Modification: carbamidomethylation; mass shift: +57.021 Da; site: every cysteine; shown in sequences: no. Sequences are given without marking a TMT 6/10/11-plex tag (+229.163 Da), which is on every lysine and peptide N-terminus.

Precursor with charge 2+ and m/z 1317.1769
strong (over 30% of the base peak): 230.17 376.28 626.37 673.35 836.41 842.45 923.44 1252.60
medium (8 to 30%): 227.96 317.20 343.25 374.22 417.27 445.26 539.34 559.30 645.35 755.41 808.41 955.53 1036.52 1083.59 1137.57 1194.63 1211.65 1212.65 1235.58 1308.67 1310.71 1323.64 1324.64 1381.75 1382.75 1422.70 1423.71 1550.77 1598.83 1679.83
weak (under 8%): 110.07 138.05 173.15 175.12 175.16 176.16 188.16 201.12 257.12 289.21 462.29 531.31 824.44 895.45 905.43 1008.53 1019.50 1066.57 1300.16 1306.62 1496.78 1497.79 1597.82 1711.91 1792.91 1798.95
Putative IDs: {"SGANNYSLTDAVQQISESYK": 0.99}
Intensity explained: 89%
Bond coverage: 19 of 19
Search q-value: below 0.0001
Measured neutral mass: 2632.339 Da
Peak annotations:
| m/z | ion |
|---|---|
| 376.28 | y(1) |
| 539.34 | y(2) |
| 626.37 | y(3) |
| 755.41 | y(4) |
| 842.45 | y(5) |
| 955.53 | y(6) |
| 1083.59 | y(7) |
| 1211.65 | y(8) |
| 1310.71 | y(9) |
| 1381.75 | y(10) |
| 1496.78 | y(11) |
| 1597.82 | y(12) |
| 317.20 | b(1) |
| 374.22 | b(2) |
| 445.26 | b(3) |
| 559.30 | b(4) |
| 673.35 | b(5) |
| 836.41 | b(6) |
| 923.44 | b(7) |
| 1036.52 | b(8) |
| 1137.57 | b(9) |
| 1252.60 | b(10) |
| 1323.64 | b(11) |
| 1422.70 | b(12) |
| 1550.77 | b(13) |
| 824.44 | y(5)-H2O |
| 1194.63 | y(8)-NH3 |
| 905.43 | b(7)-H2O |
| 1019.50 | b(8)-NH3 |
| 1235.58 | b(10)-NH3 |
| 1306.62 | b(11)-NH3 |
| 289.21 | a(1) |
| 417.27 | a(3) |
| 531.31 | a(4) |
| 645.35 | a(5) |
| 808.41 | a(6) |
| 895.45 | a(7) |
| 1008.53 | a(8) |
| 1308.67 | p-NH3^2 |
| 201.12 | int(SL) |
| 257.12 | int(QQ) |
| 230.17 | cleaved tag |
| 1212.65 | y(8) iso1 |
| 1324.64 | b(11) iso1 |
| 1382.75 | y(10) iso1 |
| 1423.71 | b(12) iso1 |
| 1497.79 | y(11) iso1 |

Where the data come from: The sample was sourced from Drosophila melanogaster. The sample: material: embryos; time: 18-24 h after egg laying; extract: anti-HA immunoprecipitation; mixed conditions: BRWD3-HA IP and Oregon-R control IP, 3 replicates each. The peptides come from proteins digested with trypsin. Fragmentation was carried out by HCD, with Orbitrap Fusion as the instrument.